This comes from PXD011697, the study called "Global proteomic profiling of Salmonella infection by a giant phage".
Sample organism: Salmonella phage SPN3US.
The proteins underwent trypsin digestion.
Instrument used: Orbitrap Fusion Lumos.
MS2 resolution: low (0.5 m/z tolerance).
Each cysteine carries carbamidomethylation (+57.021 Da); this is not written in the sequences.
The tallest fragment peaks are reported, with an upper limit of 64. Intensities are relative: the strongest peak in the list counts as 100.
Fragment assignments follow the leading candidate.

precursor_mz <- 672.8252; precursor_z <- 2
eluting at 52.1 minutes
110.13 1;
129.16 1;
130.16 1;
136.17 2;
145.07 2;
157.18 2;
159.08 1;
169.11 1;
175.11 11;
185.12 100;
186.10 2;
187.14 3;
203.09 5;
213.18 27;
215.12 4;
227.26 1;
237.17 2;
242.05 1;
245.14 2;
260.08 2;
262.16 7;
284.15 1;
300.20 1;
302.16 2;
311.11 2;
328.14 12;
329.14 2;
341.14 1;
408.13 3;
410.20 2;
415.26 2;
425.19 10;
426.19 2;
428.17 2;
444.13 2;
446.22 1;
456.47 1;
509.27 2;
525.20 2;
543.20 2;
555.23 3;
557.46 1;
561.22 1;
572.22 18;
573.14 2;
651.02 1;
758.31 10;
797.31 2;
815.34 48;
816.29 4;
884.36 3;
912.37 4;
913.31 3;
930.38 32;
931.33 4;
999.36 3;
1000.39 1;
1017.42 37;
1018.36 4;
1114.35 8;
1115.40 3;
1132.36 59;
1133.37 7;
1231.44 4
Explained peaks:
ion	m/z
y1	175.11
y2	262.16
y3	425.19
y4	572.22
y6	758.31
y7	815.34
y8	930.38
y9	1017.42
y10	1132.36
y11	1231.44
b2	213.18
b3	328.14
y2-NH3	245.14
y4-NH3	555.23
y8-H2O	912.37
y9-H2O	999.36
y10-H2O	1114.35
a2	185.12
Imm-Y	136.17
y3 13C	426.19
y4 13C	573.14
y7 13C	816.29
y8 13C	931.33
y9 13C	1018.36
y10 13C	1133.37
Best match: LVDSN(+0.98)GSVFYSR
Certainty: 99%
Monoisotopic mass: 1343.6357 Da; Precursor error: +0.1 ppm; Matched intensity: 85%; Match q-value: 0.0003; Observed mass: 1343.636 Da; Stretches of unproven order: S7-V8